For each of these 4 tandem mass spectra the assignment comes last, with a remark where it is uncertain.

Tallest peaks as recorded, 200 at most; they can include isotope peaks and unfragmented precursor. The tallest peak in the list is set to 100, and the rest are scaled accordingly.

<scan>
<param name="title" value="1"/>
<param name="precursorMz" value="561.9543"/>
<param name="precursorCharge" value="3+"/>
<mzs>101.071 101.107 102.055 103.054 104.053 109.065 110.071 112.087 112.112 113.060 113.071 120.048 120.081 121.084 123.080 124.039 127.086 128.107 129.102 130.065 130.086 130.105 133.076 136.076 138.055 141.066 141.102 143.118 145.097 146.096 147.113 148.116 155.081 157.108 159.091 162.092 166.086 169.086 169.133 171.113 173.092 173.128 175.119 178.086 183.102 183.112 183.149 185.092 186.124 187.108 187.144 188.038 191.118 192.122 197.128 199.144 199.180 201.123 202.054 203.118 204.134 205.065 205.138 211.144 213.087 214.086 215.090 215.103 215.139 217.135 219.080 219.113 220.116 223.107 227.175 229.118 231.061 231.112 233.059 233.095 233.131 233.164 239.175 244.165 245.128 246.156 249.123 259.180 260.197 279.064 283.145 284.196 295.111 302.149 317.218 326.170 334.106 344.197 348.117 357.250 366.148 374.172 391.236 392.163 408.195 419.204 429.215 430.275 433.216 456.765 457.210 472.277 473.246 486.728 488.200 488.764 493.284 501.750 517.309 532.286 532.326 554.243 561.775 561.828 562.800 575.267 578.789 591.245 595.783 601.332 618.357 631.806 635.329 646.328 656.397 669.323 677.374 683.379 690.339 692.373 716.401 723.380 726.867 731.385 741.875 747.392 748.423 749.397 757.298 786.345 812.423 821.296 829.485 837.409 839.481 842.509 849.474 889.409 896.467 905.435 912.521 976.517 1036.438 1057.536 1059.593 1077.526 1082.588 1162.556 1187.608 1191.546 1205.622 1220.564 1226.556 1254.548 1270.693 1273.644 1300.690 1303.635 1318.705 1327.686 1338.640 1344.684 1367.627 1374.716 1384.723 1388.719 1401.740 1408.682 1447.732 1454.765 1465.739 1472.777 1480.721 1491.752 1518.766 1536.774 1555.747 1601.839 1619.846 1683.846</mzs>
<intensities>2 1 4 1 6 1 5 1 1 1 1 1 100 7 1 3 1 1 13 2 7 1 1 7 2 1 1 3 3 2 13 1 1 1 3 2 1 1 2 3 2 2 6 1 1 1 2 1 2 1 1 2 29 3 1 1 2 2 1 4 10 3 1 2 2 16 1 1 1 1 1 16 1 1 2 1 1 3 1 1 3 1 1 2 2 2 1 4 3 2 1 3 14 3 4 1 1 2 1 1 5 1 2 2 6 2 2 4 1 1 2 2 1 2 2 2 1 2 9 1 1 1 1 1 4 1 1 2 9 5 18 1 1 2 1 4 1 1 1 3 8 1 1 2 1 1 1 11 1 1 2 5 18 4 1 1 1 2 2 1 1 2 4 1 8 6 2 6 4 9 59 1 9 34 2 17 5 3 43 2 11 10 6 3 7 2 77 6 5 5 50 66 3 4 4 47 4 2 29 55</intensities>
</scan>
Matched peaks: y1 = 147.113, y2 = 204.134, y3 = 317.218, y13 = 1205.622, y14 = 1318.705, y15 = 1465.739, y16 = 1536.774, b2 = 219.113, b3 = 366.148, b13 = 1254.548, b14 = 1367.627, b15 = 1480.721, y1-H2O = 129.102, y1-NH3 = 130.086, y2-H2O = 186.124, y2-NH3 = 187.108, y13-H2O = 1187.608, y14-H2O = 1300.690, y15-CH4SO = 1401.740, y15-H2O = 1447.732, y16-CH4SO = 1472.777, y16-H2O = 1518.766, b3-CH4SO = 302.149, b14-CH4SO = 1303.635, a2 = 191.118, a13 = 1226.556, parent = 1683.846, internal-LG-CO = 143.118, internal-LG = 171.113, internal-IL-CO = 199.180, internal-AM(+15.99) = 219.080, internal-IL = 227.175, internal-ILG = 284.196, imm K = 101.107, imm M = 104.053, imm F = 120.081, imm F iso1 = 121.084, y1-H2O iso1 = 130.105, y1 iso1 = 148.116, a2 iso1 = 192.122, y2 iso1 = 205.138, b2 iso1 = 220.116
Best match: FAM(+15.99)LGAAGAIAPEILGK with a calcium ion in place of two protons (+37.947 Da); the site is not settled
Match confidence: very likely, 90%

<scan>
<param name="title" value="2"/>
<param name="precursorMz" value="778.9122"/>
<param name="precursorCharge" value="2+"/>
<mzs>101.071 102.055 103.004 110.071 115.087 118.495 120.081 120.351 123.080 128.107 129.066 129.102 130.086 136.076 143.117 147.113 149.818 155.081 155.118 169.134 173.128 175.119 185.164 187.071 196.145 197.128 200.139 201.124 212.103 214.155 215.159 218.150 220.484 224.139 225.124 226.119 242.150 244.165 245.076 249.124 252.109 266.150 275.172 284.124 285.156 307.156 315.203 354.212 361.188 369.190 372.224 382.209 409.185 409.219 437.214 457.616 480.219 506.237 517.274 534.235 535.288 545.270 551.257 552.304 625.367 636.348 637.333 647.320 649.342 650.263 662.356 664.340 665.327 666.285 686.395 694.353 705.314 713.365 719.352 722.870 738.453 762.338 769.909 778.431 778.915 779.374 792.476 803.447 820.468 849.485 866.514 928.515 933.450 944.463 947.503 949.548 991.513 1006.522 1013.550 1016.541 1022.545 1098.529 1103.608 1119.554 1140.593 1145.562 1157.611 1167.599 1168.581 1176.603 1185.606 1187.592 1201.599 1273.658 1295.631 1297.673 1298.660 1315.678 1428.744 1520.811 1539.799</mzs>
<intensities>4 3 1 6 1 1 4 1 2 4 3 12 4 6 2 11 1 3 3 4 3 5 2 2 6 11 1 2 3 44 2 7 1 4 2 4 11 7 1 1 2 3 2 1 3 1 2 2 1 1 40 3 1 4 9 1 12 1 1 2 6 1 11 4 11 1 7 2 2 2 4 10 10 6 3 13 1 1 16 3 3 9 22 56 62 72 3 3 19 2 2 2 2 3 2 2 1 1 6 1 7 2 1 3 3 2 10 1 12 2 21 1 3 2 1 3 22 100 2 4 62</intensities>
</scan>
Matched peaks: y1 = 147.113, y2 = 218.150, y3 = 275.172, y4 = 372.224, y5 = 535.288, y6^2 = 369.190, y8 = 947.503, y9 = 1103.608, y9^2 = 552.304, y11 = 1315.678, b2 = 242.150, b7 = 820.468, b8 = 1022.545, b9 = 1185.606, y1-H2O = 129.102, y1-NH3 = 130.086, y2-H2O = 200.139, y2-NH3 = 201.124, y4-H2O = 354.212, y10-NH3 = 1201.599, y11-H2O = 1297.673, y11-NH3 = 1298.660, y11-H2O^2 = 649.342, b2-H2O = 224.139, b2-NH3 = 225.124, b7-NH3 = 803.447, b9-H2O = 1167.599, b9-NH3 = 1168.581, a1 = 101.071, a2 = 214.155, a7 = 792.476, a9 = 1157.611, parent-H2O^2 = 769.909, parent^2 = 778.915, internal-GA = 129.066, internal-PG = 155.081, internal-PGA = 226.119, imm Y = 136.076, a2 iso1 = 215.159
Best match: QIPDRPLW(+15.99)YPGAK
Match confidence: likely, 75%

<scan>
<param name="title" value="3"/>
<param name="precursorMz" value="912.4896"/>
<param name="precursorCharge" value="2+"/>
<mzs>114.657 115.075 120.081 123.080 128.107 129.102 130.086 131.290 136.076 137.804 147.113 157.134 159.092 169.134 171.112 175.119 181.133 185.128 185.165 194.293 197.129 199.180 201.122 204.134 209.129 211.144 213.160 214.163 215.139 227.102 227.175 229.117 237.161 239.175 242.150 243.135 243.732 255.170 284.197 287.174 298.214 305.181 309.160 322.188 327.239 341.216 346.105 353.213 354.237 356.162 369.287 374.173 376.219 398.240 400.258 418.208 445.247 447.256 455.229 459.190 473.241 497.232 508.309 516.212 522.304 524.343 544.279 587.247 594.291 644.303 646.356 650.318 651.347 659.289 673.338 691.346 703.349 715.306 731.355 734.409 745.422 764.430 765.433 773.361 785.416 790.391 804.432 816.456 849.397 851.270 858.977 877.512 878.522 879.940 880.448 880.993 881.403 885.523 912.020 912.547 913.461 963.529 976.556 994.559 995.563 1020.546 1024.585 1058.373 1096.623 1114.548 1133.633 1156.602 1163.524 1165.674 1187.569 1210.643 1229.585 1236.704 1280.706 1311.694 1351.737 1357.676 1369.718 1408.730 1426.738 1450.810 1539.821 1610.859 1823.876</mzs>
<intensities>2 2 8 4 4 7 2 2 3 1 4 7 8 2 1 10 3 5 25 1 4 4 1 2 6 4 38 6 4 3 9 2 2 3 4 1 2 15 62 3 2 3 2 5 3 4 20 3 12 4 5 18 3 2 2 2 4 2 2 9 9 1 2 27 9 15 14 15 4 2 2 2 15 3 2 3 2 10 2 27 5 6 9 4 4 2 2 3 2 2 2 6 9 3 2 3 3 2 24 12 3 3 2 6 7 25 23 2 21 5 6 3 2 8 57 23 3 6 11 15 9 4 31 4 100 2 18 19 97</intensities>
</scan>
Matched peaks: y1 = 147.113, y2 = 204.134, y3 = 305.181, y4 = 376.219, y5 = 447.256, y7 = 646.356, y8 = 745.422, y9 = 816.456, y10 = 963.529, y11 = 1020.546, y12 = 1133.633, y13 = 1280.706, y14 = 1351.737, y15 = 1450.810, b3 = 374.173, b4 = 473.241, b5 = 544.279, b6 = 691.346, b7 = 804.432, y1-H2O = 129.102, y1-NH3 = 130.086, y3-H2O = 287.174, b2-H2O = 209.129, b3-H2O = 356.162, b4-H2O = 455.229, b6-H2O = 673.338, a1 = 128.107, a4 = 445.247, imm F = 120.081
Best match: (+42.01)-LAM(+15.99)VAFLGFAVQAAATGK
Match confidence: toss-up, 40%

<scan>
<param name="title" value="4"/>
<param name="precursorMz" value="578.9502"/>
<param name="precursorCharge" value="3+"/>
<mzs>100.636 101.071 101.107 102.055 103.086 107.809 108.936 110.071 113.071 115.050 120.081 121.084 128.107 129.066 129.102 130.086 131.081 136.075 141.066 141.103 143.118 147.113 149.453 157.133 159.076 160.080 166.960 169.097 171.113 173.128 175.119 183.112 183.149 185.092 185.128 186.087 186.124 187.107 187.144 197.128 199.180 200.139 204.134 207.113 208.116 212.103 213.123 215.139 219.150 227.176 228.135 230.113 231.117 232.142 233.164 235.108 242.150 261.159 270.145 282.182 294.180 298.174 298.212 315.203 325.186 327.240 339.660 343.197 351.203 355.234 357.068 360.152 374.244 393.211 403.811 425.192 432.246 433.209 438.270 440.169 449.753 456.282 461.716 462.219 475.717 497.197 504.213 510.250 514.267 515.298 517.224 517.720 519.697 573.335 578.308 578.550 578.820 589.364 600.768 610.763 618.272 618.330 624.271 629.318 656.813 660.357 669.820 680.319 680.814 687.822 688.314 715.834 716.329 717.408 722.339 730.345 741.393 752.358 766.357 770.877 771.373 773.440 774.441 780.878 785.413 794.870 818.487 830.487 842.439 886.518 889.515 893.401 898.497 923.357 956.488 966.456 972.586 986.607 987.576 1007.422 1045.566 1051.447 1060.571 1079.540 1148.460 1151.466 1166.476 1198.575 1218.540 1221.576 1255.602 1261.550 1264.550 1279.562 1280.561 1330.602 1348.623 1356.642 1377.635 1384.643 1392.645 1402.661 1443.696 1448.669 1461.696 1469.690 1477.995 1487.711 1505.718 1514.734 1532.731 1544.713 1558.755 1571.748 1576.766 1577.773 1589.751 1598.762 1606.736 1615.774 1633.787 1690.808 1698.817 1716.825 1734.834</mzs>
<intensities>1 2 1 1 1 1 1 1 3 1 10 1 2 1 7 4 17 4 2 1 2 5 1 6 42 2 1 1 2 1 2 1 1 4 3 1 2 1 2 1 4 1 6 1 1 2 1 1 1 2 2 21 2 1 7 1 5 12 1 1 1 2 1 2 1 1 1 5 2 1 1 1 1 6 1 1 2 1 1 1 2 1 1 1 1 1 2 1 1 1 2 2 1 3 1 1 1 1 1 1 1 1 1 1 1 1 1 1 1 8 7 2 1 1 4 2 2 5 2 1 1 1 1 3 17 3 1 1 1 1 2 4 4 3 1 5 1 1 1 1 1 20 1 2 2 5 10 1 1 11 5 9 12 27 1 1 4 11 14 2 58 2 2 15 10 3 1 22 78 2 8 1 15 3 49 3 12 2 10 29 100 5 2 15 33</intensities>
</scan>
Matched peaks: y1 = 147.113, y2 = 204.134, y3 = 351.203, y4 = 514.267, y6 = 741.393, y7 = 842.439, y8 = 956.488, y10 = 1166.476, y11 = 1279.562, y12 = 1392.645, y13 = 1505.718, y14 = 1576.766, y15 = 1633.787, b2 = 159.076, b3 = 230.113, b4 = 343.197, b5 = 456.282, b7 = 722.339, b9 = 893.401, b12 = 1221.576, b13 = 1384.643, y1-H2O = 129.102, y1-NH3 = 130.086, y2-H2O = 186.124, y2-NH3 = 187.107, y10-H2O = 1148.460, y11-H2O = 1261.550, y12-H2O^2 = 687.822, y12-NH3^2 = 688.314, y13-H2O = 1487.711, y14-H2O = 1558.755, y15-H2O = 1615.774, b2-H2O = 141.066, b3-H2O = 212.103, b4-H2O = 325.186, b5-H2O = 438.270, a2 = 131.081, a4 = 315.203, a13 = 1356.642, parent = 1734.834, internal-GA-CO = 101.071, internal-GA = 129.066, internal-AL-CO = 157.133, internal-AL = 185.128, internal-TL-CO = 187.144, internal-TL-H2O = 197.128, internal-LL-CO = 199.180, internal-LN-CO = 200.139, internal-TL = 215.139, internal-LL = 227.176, internal-LN = 228.135, internal-GAL = 242.150, internal-ALL = 298.212, internal-GALL = 355.234, imm K = 101.107, imm F = 120.081, imm Y = 136.075, imm F iso1 = 121.084, b2 iso1 = 160.080, b3 iso1 = 231.117, y11 iso1 = 1280.561, y14 iso1 = 1577.773
Best match: TGALLLDGNTLNYFGK + a calcium ion in place of two protons (+37.947 Da) (site open)
Match confidence: very likely, 90%

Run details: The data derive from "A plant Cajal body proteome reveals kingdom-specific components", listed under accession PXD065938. organism=Nicotiana benthamiana. The protein sample was treated with trypsin for digestion. Note that fragments of known charge are reported as if singly charged.